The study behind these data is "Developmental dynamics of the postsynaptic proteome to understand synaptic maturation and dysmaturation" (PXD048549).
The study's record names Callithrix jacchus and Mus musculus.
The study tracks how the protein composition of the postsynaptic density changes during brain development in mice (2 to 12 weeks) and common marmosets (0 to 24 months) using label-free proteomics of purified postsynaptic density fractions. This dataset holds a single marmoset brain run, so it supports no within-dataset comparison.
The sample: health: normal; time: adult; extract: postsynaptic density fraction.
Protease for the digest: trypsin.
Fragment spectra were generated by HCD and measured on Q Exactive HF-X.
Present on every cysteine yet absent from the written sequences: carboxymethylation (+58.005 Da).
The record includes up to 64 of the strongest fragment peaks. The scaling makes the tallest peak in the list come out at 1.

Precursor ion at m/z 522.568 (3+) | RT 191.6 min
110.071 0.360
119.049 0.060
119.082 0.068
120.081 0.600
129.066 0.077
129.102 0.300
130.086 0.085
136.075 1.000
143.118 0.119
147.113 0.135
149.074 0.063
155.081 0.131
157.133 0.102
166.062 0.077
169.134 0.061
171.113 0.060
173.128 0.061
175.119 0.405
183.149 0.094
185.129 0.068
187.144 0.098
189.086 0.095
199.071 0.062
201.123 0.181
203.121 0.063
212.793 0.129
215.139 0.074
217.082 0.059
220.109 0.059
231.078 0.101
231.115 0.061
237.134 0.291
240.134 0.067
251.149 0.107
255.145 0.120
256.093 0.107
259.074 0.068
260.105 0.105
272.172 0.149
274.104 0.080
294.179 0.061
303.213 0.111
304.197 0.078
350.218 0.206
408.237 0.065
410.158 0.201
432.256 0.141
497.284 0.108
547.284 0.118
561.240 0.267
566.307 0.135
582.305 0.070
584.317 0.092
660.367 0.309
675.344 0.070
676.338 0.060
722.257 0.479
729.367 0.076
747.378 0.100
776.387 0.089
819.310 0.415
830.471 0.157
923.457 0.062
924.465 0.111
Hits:
#1 VHLFSYPCCQPR, probability 99%
Modifications: only the fixed ones
Monoisotopic mass: 1564.6803 Da
Cleavages seen: 9 of 11
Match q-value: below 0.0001
Observed mass: 1564.682 Da
Order not fixed by the main ion series: V1-H2, C9-Q10
Peak labels: imm. H 110.071; imm. F 120.081; imm. Y 136.075; y1 175.119; int(PC-CO) 231.078; b2 237.134; int(HL) 251.149; y2-NH3 255.145; int(PC) 259.074; y2 272.172; b3 350.218; y6++ 410.158; b4 497.284; y4 561.240; b5-H2O 566.307; b5 584.317; y5 722.257; b6-H2O 729.367; b6 747.378; y6 819.310